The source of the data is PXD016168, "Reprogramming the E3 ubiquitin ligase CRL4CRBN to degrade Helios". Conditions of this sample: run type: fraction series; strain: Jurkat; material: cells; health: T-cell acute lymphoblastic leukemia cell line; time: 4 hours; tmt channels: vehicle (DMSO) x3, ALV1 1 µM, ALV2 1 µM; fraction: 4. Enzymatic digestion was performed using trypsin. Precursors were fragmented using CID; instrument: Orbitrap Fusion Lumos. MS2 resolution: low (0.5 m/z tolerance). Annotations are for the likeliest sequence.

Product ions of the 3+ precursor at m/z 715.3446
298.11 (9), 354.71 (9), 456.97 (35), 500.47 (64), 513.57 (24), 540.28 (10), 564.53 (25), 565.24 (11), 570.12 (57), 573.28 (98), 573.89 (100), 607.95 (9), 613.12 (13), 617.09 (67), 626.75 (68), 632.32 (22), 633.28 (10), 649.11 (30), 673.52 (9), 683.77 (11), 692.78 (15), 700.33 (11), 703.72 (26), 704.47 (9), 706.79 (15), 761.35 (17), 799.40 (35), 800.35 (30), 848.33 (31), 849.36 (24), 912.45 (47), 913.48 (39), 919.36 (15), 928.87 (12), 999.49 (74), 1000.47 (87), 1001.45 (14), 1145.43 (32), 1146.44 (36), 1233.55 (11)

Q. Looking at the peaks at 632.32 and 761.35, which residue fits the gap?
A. The step is 129.03; glutamate (E) has residue mass 129.04 and matches it.

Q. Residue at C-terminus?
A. Arginine, symbol R.

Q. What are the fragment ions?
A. y5 (632.32) | y6 +E (761.35) | y7 +S (848.33) | y8 +A (919.36) | y10 +PE (1145.43) | y10++ (573.28) | y11++ +S (617.09) | y12++ +L (673.52) | b2 +[+229.1629]-FY (540.28) | b3 +C[+57.0215] (700.33) | b4 +V (799.40) | b5 +L (912.45) | b6 +S (999.49) | b8++ +PE (613.12) | b9++ +A (649.11) | b10++ +S (692.78) | b14++ (928.87) | y11-H2O++ (607.95) | b10-H2O++ or b10-NH3++ (683.77) | y5 isotope (633.28)

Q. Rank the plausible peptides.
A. [+229.1629]-FYC[+57.0215]VLSPEASEDDLNR, probability 0.99

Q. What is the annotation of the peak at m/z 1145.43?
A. m/z 1145.43 is labelled y10, which refers to the last 10 residues (PEASEDDLNR), charge 1+.

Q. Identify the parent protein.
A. E3 ubiquitin-protein ligase UBR4 (UBR4, Q5T4S7), residues 932 to 947.

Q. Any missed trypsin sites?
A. No missed sites.

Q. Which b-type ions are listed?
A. b2, b3, b4, b5, b6, b8, b9, b10 and b14.